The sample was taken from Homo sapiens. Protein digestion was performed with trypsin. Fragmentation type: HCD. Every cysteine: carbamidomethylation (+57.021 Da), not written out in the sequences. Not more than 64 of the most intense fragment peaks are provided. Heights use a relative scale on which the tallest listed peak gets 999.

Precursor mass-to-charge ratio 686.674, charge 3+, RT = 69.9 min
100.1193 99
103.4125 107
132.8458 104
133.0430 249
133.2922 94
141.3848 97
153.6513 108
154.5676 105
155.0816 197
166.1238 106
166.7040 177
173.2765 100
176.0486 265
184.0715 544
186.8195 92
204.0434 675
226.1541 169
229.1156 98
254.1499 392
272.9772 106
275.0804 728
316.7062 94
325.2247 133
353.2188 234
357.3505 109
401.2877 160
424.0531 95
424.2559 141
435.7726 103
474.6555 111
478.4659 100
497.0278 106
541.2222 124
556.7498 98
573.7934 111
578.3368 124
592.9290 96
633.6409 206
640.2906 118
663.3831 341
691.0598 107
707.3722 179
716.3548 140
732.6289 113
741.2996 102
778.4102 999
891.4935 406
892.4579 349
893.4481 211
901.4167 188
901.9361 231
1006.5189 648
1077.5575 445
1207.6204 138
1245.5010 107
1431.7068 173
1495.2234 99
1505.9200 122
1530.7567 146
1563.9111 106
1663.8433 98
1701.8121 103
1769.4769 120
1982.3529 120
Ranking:
* [+43.0058]-CAPGVVGPAEADIDFDIIR | 0.99
Modifications: carbamylation on the N-terminus; Monoisotopic mass: 2056.9888 Da; Explained intensity: 51%; Bonds covered: 9 of 18; Taxon: Homo sapiens
Fragment annotation: [(401.29, "y3"), (663.38, "y5"), (778.41, "y6"), (891.49, "y7"), (1006.52, "y8"), (1077.56, "y9"), (1431.71, "y13"), (716.35, "y13 2+"), (892.46, "y17 2+"), (204.04, "b1"), (275.08, "b2"), (176.05, "a1"), (155.08, "int. PG"), (229.12, "int. DI"), (254.15, "int. PGV"), (353.22, "int. PGVV"), (133.04, "Imm-C(cam)")]